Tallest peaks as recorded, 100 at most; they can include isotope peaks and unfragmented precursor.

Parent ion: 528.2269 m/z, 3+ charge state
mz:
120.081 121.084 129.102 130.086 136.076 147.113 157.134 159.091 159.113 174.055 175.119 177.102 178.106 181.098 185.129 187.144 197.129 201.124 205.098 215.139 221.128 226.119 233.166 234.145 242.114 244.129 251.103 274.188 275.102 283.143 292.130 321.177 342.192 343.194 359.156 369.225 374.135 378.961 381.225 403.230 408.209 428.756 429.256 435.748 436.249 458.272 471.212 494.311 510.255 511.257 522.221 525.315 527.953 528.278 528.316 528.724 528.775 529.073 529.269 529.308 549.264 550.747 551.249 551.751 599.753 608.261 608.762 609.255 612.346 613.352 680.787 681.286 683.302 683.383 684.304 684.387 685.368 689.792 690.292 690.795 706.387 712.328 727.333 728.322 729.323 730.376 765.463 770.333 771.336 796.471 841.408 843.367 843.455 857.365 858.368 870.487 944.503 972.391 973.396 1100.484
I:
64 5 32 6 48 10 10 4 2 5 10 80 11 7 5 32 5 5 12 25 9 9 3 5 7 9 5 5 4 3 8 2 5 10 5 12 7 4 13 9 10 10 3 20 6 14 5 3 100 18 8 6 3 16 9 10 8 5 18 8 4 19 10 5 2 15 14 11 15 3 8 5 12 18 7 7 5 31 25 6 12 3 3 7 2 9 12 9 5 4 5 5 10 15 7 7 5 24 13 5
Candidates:
1. GFYDKDSSGW[Dioxidation]SSSK (90%)
Mods: dioxidation on W10
Molecular formula: C68H95N17O27
Calculated monoisotopic mass: 1581.6583 Da
Cleavages seen: 11 of 13
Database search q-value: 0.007
From protein: ATP-dependent RNA helicase DDX3X (DDX3X, O00571)
Taxon: Homo sapiens
Precursor neutral mass: 1581.659 Da
Fragment matches: a2 (177.102), immonium F (120.081), immonium Y (136.076), y1-H2O (129.102), y12++ (689.792), y12++ M+1 (690.292), y9 (972.391), y10++ (550.747), y8 (857.365), y11++ (608.261), y11++ M+1 (608.762), y9 M+1 (973.396), y6 (683.302), b2 (205.098), a2 M+1 (178.106), y5-NH3 (609.255), y1 (147.113), y4 (408.209), y10++ M+1 (551.249), internal DK (244.129), y7 (770.333), y12-H2O++ (680.787), precursor-H2O+++ (522.221), y6 M+1 (684.304), y8 M+1 (858.368), y12++ M+2 (690.795), y1-NH3 (130.086), y2 (234.145), internal DKD (359.156), y12-H2O++ M+1 (681.286), immonium F M+1 (121.084), y10++ M+2 (551.751), y7 M+1 (771.336), y10 (1100.484), immonium W (159.091), y3 (321.177), y11-NH3++ (599.753)

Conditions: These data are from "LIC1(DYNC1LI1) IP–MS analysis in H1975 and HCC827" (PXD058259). The biological material was derived from Homo sapiens. Enzyme used for proteolysis: trypsin. Fragmentation method: HCD.